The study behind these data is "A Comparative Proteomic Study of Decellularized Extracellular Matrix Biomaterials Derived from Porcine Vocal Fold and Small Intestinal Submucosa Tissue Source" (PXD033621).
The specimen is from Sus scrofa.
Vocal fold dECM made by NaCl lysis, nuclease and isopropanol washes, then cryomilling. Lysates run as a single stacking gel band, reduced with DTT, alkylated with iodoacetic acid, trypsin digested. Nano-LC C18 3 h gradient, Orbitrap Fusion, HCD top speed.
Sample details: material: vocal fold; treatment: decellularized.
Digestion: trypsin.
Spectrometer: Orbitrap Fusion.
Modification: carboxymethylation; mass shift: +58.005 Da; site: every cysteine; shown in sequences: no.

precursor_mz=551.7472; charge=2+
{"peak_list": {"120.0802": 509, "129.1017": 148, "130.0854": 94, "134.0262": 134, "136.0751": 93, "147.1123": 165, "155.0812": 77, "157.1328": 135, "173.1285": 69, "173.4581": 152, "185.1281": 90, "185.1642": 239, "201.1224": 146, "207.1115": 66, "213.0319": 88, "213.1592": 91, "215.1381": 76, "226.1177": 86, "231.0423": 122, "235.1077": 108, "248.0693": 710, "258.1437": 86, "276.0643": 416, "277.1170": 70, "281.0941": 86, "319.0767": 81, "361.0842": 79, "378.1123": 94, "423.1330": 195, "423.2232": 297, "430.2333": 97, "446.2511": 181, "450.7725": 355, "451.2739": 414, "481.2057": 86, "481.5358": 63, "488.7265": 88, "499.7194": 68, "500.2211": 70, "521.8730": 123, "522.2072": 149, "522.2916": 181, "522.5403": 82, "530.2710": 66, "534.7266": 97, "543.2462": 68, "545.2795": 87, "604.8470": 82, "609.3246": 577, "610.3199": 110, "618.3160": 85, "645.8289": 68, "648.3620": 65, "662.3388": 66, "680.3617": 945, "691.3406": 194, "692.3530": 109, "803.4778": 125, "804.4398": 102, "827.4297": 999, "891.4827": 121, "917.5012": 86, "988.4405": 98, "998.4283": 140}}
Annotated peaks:
  120.08 immonium F
  129.10 y(1)-H2O
  130.09 y(1)-NH3
  147.11 y(1)
  248.07 a(2)
  258.14 y(2)-H2O
  276.06 b(2)
  277.12 internal FE
  423.13 b(3)
  423.22 y(3)
  522.29 y(4)
  609.32 y(5)
  680.36 y(6)
  827.43 y(7)
  988.44 y(8)
First choice: NCFASVFEK [0.99]
Modifications: only the fixed ones
Formula: C49H71N11O16S
Calculated mass: 1101.4801 Da
Mass error: -0.2 ppm
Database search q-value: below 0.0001
Precursor neutral mass: 1101.480 Da
Order not shown by the fragments: F7-E8